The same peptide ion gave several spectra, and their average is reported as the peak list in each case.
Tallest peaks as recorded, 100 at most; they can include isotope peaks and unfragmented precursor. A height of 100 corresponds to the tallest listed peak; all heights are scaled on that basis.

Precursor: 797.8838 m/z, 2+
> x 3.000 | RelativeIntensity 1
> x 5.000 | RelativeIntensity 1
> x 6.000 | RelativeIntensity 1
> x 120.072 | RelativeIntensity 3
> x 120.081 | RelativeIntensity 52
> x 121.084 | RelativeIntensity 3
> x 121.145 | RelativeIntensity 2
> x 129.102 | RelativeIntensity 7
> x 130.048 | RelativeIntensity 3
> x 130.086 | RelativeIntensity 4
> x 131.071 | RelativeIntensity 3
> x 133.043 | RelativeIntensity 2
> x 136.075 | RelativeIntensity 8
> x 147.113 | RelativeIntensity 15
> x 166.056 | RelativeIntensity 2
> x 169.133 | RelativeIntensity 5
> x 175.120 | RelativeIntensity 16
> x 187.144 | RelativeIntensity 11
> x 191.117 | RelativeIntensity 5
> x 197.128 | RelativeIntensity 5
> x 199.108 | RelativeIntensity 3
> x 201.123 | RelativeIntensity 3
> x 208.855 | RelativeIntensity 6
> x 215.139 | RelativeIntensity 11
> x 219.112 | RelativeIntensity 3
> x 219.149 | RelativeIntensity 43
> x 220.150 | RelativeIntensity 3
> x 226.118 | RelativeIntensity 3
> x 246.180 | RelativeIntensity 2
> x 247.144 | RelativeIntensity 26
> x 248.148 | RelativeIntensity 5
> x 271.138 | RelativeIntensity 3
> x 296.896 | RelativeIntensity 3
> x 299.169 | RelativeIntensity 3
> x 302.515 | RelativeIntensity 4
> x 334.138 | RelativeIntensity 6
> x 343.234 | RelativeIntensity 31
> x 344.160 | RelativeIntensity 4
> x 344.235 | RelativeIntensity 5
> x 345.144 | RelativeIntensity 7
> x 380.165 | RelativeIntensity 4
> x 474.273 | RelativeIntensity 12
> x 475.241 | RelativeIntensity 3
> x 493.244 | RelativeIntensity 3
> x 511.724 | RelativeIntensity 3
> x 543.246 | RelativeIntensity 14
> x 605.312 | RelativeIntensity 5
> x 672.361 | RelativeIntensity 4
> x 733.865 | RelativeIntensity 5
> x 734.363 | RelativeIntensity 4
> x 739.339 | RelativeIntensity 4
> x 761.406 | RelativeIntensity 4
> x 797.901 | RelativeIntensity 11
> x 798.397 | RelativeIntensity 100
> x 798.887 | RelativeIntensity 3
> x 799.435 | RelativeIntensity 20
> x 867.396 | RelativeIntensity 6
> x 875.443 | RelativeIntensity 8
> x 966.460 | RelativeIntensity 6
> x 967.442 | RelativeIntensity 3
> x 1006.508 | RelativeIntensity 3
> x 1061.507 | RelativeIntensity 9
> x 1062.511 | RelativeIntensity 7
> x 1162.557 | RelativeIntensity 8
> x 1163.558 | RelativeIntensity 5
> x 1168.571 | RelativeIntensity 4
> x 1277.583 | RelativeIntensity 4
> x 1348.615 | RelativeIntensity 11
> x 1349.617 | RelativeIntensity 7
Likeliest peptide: VFADTGENGVMMPVK 99%
Modified residues: none
Chemical formula: C69H111N17O22S2
Calculated monoisotopic mass: 1593.7531 Da
Matched intensity: 52%
Protein's organism: Escherichia coli
Order taken from the database: V1-F2, G6-E7, G9-V10
What each peak is: F immonium (120.081), a2 (219.149), y3 (343.234), b2 (247.144), y1 (147.113), y4 (474.273), y13 (1348.615), y10 (1061.507), y11 (1162.557), y8 (875.443), internal ADTG (345.144), y10 isotope (1062.511), y13 isotope (1349.617), y1-18 (129.102), internal FAD (334.138), y11 isotope (1163.558), internal PV (197.128), y5 (605.312), internal PV-28 (169.133), internal FA-28 (191.117), b2 isotope (248.148), y3 isotope (344.235), y14-18^2 (739.339), y7 (761.406), y1-17 (130.086), y12 (1277.583), internal FA (219.112), a2 isotope (220.150), F immonium isotope (121.084), internal NGV (271.138), y2 (246.180)

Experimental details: Organism of origin: Escherichia coli. Fragmentation was carried out by HCD.